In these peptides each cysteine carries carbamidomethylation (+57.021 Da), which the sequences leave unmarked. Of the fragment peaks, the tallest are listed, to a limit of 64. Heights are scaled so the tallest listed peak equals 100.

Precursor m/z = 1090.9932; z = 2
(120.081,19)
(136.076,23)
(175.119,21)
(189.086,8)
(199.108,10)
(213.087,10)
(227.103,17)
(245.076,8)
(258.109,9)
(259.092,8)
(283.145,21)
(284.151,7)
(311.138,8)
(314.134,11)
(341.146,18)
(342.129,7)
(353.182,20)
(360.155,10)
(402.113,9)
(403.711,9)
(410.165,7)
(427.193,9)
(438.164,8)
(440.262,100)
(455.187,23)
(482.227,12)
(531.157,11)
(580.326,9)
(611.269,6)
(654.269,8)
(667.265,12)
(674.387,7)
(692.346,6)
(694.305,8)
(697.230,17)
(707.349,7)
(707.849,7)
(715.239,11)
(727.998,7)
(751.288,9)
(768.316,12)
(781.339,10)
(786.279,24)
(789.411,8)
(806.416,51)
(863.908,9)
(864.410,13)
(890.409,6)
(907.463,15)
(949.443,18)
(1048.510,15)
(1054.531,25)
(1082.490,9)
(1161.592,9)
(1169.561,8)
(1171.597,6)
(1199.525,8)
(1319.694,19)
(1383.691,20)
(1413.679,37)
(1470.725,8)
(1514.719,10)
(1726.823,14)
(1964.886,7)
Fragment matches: 120.081 [imm(F)] | 136.076 [imm(Y)] | 175.119 [y1] | 199.108 [a2] | 213.087 [internal-PD] | 227.103 [b2] | 314.134 [internal-PDT] | 341.146 [b3] | 360.155 [internal-PFD] | 427.193 [a4] | 438.164 [b4-NH3] | 455.187 [b4] | 580.326 [y4] | 667.265 [b6] | 707.349 [y11++] | 707.849 [y11++ iso1] | 751.288 [b7-NH3] | 768.316 [b7] | 806.416 [y6] | 863.908 [y14++] | 864.410 [y14++ iso1] | 907.463 [y7] | 1054.531 [y8] | 1082.490 [precursor-NH3++] | 1169.561 [y9] | 1413.679 [y11] | 1514.719 [y12] | 1726.823 [y14]
Match: PENNPDTPFDFTPENYKR
Probability: 99%
Competing matches: n/a
Elemental formula: C97H137N25O33 | Calculated mass: 2179.9811 Da | Share of listed intensity explained: 47% | Cleavages seen: 11 of 17 | Source protein: NADH dehydrogenase [ubiquinone] flavoprotein 2, mitochondrial (Ndufv2, Q9D6J6) | Measured neutral mass: 2179.972 Da | Peptide ends: one end was not made by the enzyme

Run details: Material from Mus musculus was analysed. Recorded for this sample: genotype: wild type; material: heart; extract: integral membrane fraction (carbonate-extracted); time: adult. The digesting enzyme was trypsin.